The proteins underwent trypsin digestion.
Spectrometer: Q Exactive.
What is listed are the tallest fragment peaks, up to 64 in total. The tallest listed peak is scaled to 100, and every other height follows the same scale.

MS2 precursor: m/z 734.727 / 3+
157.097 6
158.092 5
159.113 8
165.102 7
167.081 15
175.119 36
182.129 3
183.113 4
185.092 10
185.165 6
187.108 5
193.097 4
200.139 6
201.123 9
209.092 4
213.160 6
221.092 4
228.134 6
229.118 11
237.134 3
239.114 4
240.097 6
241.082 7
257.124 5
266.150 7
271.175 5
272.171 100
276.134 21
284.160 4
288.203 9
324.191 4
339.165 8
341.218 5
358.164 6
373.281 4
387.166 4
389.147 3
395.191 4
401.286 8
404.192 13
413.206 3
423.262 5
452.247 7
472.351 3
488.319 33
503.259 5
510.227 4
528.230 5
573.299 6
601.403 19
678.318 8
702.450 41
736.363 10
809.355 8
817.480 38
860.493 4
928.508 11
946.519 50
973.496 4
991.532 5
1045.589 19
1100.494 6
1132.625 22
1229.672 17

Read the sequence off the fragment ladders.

Precursor (3+) at m/z 734.727: neutral mass 2201.159 Da.

Reading the y ions from the C-terminus, with water plus a proton (19.018) as the start:
y1 175.119: +156.101 = R
y2 288.203: +113.084 = L/I
y3 401.286: +113.083 = L/I
y4 488.319: +87.033 = S
y5 601.403: +113.084 = L/I
y6 702.450: +101.047 = T
y7 817.480: +115.030 = D
y8 946.519: +129.039 = E
y9 1045.589: +99.070 = V
y10 1132.625: +87.036 = S
y11 1229.672: +97.047 = P
Gap from the last y ion to MH+: 972.49 = residues not identified by this step

b-ion ladder, read starting at the N-terminus, from a single proton (1.007):
b2 276.134: +275.127 = a gap, perhaps F + Q, or K + M(+15.99)
b3 404.192: +128.058 = Q
b4 503.259: +99.067 = V
b ion 973.496: +470.237 = residues not identified by this step

The steps fix [275.127 Da]QV[470.237 Da]PSVEDTLSLLR, where a mass stands for residues that they leave open. I and L are not distinguished.

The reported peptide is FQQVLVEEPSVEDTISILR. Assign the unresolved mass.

275.127: FQ, 275.127 by calculation
470.237: LVEE, 470.238 by calculation
Its calculated mass is 2201.158 Da, and the precursor gives 2201.159.

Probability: 99%
Fragment annotation:
  157.097 int PS-CO
  158.092 y1-NH3
  159.113 int SV-CO
  167.081 int PS-H2O
  175.119 y1
  183.113 int IS-H2O
  185.092 int PS
  185.165 int VL-CO
  187.108 int SV
  200.139 int QV-CO
  201.123 int IS
  213.160 int VL
  228.134 int QV
  229.118 int VE
  257.124 int QQ
  266.150 int PSV-H2O
  271.175 y2-NH3
  276.134 b2
  284.160 int PSV
  288.203 y2
  341.218 int QVL
  387.166 b3-NH3
  401.286 y3
  404.192 b3
  413.206 int EPSV
  488.319 y4
  503.259 b4
  528.230 int PSVED
  601.403 y5
  702.450 y6
  817.480 y7
  928.508 y8-H2O
  946.519 y8
  973.496 b8
  1045.589 y9
  1132.625 y10
  1229.672 y11
Apparently also in the isolation window: VHTGDPAMYGAIMEQMVLLK (3+), giving b2 237.134, y3 373.281, y4 472.351, b5 510.227, b7 678.318, b8 809.355, y7 860.493, y8 991.532